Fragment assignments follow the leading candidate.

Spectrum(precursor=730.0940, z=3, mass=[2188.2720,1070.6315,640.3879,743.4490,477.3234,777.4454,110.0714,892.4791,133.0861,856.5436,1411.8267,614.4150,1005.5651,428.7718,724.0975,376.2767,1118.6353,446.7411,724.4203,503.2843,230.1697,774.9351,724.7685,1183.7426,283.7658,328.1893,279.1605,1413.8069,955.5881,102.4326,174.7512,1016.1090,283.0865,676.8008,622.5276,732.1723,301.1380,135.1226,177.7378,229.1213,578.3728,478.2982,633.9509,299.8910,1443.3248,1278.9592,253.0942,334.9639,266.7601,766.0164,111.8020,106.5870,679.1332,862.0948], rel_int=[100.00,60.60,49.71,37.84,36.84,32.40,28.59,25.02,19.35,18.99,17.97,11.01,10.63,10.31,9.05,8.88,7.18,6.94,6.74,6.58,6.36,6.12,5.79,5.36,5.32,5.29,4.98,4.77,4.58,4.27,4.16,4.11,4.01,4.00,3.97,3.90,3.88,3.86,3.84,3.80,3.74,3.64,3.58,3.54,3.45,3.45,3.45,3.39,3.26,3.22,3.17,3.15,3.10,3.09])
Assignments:
ion	m/z
y(1) +K[+229.1629]	376.2767
y(2) +T	477.3234
y(3) +Y	640.3879
y(4) +H	777.4454
y(5) +D	892.4791
y(5)^2+	446.7411
y(6) +L	1005.5651
y(6)^2+	503.2843
y(7) +I	1118.6353
b(4)	614.4150
b(5) +E	743.4490
b(6) +L	856.5436
b(7) +V	955.5881
b(8) +D	1070.6315
b(11) +ILD	1411.8267
b(12)^2+ +H	774.9351
parent-H2O^3+	724.0975
parent-NH3^3+	724.4203
parent	2188.2720
int. DH	253.0942
int. LVD	328.1893
Imm-H	110.0714
cleaved tag	230.1697
Potential peptides: {"[+229.1629]-LTAVELVDILDHYTK[+229.1629]": "high"}
Modified residues: a TMT 6/10/11-plex tag on the N-terminus and a TMT 6/10/11-plex tag on K15
Monoisotopic mass: 2187.2557 Da
Intensity explained: 78%
Bond coverage: 11 of 14
Protein match: 2-hydroxyacylsphingosine 1-beta-galactosyltransferase (Ugt8, Q64676)

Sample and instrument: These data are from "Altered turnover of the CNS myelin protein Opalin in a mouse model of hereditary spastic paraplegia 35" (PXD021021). The biological material was derived from Mus musculus. Digestion enzyme: trypsin. Recorded on LTQ Orbitrap Velos. The peak lists were processed by MaxQuant, which moves fragments of known charge to their 1+ m/z.